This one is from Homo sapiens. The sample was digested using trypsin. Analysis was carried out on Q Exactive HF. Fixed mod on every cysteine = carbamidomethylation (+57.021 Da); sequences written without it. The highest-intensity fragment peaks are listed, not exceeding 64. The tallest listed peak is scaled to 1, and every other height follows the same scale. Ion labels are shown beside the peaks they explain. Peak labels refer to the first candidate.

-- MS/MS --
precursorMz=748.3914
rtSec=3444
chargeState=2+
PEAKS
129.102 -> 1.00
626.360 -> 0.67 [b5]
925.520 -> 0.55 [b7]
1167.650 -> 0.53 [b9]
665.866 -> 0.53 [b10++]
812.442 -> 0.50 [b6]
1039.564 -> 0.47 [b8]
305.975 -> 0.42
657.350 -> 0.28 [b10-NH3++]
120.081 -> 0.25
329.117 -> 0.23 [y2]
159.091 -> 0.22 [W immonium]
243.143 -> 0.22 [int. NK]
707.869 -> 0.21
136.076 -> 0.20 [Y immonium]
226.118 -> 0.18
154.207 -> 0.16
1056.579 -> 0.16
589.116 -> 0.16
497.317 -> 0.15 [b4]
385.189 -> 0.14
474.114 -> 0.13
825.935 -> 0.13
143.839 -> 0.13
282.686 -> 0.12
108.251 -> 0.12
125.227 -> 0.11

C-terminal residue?
M = methionine.

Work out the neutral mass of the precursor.
1494.768 Da, the result of (m/z minus 1.00728) times 2.

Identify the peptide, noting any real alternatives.
#1 RNLIEWLNKYM(ox) [0.99]